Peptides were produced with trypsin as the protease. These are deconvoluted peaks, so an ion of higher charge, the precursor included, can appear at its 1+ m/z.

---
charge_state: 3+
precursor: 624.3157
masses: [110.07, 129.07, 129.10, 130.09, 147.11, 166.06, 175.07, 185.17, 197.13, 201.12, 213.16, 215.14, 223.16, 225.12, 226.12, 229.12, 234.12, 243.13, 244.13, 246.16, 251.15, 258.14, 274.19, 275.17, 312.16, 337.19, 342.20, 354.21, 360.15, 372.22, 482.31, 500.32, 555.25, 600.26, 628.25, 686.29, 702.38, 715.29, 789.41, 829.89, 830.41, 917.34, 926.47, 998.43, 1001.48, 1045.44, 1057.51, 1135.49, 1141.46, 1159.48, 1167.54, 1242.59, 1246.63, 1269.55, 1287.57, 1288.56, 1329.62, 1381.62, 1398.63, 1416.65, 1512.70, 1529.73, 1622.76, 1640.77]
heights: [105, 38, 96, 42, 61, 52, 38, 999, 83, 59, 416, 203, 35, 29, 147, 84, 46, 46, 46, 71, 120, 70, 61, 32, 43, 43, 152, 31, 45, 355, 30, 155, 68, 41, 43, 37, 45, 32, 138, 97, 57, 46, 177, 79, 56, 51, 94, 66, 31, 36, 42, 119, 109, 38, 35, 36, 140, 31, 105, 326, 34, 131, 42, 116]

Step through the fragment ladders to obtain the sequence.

The precursor ion at m/z 624.3157 carries charge 3+, so its neutral mass is 1869.925 Da.

y-ion ladder, read starting at the C-terminus, from H2O plus a proton (19.018):
y1 147.11: +128.09 = K
y2 275.17: +128.06 = Q
y3 372.22: +97.05 = P
y4 500.32: +128.10 = K
y6 702.38: +202.06 = a gap (could be A + M, or D + S, in either order)
y7 789.41: +87.03 = S
y8 926.47: +137.06 = H
y9 1057.51: +131.04 = M
y11 1242.59: +185.08 = a gap (could be A + N, or G + Q, in either order)
y12 1329.62: +87.03 = S
y13 1416.65: +87.03 = S
y14 1529.73: +113.08 = L/I
Beyond the last y ion, up to the whole peptide (MH+): 341.20 = an unresolved gap

b series from the N-terminal end, starting value H+ (1.007):
b2 213.16: +212.15 = a gap (could be L/I + V, in either order)
b3 342.20: +129.04 = E

What the steps support is [212.15 Da]ELSS[185.08 Da]MHS[202.06 Da]KPQK; they leave the rest open. L stands for leucine or isoleucine, which have the same mass.

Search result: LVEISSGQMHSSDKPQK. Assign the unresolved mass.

- LV: calculated 212.152, observed 212.15
- GQ: calculated 185.080, observed 185.08
- SD: calculated 202.059, observed 202.06
Total: 1869.925 Da calculated, 1869.925 Da from the precursor.

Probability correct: 99%
Assignments: a2 185.17, b2 213.16, y3 372.22, y13 1416.65, internal EI-28 215.14, y8 926.47, y4 500.32, b3 342.20, internal PQ 226.12, y12 1329.62, y7 789.41, y14 1529.73, y11 1242.59, y15-18 1640.77, y13-18 1398.63, Imm-H 110.07, y15^2+ 829.89, y1-18 129.10, y9 1057.51, internal VE 229.12, y2-17 258.14, y1 147.11, internal IS 201.12, internal DK 244.13, internal EI 243.13, y6 702.38, internal SSGQ 360.15, y1-17 130.09, internal SS 175.07, y14-17 1512.70, y2 275.17, y3-18 354.21, y4-18 482.31, internal EI-18 225.12